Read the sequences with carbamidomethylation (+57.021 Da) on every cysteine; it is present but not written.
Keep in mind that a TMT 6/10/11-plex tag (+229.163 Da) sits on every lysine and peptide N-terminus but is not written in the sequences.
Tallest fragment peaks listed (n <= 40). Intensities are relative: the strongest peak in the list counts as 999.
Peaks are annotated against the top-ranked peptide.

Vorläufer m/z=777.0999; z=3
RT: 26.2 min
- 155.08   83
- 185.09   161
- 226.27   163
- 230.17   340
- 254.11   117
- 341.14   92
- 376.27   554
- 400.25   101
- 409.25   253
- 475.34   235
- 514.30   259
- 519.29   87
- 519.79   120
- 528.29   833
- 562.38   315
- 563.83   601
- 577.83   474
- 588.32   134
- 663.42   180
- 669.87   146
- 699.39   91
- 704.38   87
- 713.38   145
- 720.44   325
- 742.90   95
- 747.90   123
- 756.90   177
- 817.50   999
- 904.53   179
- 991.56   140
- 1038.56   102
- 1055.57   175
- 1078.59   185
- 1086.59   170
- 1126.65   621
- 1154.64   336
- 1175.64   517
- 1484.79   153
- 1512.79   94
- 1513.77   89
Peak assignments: 376.27 (y1), 475.34 (y2), 562.38 (y3), 663.42 (y4), 720.44 (y5), 817.50 (y6), 409.25 (y6(2+)), 904.53 (y7), 991.56 (y8), 1078.59 (y9), 1175.64 (y10), 588.32 (y10(2+)), 1055.57 (b9), 528.29 (b9(2+)), 1154.64 (b10), 577.83 (b10(2+)), 669.87 (b12(2+)), 713.38 (b13(2+)), 1512.79 (b14), 756.90 (b14(2+)), 400.25 (y6-H2O(2+)), 1038.56 (b9-NH3), 519.29 (b9-H2O(2+)), 704.38 (b13-H2O(2+)), 747.90 (b14-H2O(2+)), 1126.65 (a10), 1484.79 (a14), 155.08 (GP internal), 185.09 (PS internal), 230.17 (intact tag)
Candidate peptides:
#1 TQGR(+14.02)GGPASVPSSSPGTSVK: favoured
Measured neutral mass: 2328.278 Da

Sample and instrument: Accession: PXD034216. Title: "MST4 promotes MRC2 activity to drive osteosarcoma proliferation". Biological source: Homo sapiens. Conditions of this sample: strain: SaOS-2; material: osteosarcoma cells; tmt mix: MST4 overexpression and empty vector control, three replicates each. Digestion: trypsin. Run on Orbitrap Fusion, fragmented with HCD.